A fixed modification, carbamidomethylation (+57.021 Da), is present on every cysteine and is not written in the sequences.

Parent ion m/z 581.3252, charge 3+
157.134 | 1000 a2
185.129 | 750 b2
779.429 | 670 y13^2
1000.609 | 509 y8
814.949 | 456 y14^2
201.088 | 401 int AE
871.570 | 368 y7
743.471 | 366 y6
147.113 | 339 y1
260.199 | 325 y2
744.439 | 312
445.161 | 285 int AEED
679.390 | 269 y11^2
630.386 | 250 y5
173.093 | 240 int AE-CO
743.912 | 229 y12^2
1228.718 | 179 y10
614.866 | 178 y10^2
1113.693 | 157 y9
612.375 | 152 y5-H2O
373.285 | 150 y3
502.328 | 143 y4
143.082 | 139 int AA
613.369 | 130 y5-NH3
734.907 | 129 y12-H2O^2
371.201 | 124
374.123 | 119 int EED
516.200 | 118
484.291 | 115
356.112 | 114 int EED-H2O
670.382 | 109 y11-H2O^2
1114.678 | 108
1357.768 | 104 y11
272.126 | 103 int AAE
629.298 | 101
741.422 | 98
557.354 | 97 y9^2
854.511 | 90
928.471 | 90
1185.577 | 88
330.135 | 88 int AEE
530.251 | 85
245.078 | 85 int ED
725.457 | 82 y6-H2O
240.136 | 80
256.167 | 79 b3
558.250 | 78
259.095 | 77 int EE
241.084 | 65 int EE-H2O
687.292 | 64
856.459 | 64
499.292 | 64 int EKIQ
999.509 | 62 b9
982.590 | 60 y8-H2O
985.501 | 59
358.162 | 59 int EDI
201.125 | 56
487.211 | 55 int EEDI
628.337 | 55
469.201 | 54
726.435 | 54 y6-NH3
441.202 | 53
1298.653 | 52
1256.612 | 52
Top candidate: LAAEEDIEKIQELLK (prob. 0.99)
Calculated monoisotopic mass: 1740.9509 Da; Mass error: +1.6 ppm; Bond coverage: 14 of 14; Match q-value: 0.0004; Precursor neutral mass: 1740.954 Da; Order taken from the database: none

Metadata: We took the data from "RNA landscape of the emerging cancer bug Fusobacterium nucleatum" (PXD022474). The sample is from Fusobacterium nucleatum subsp. nucleatum ATCC 23726. The digestion used trypsin. How were the spectra acquired? On Orbitrap Fusion, using HCD.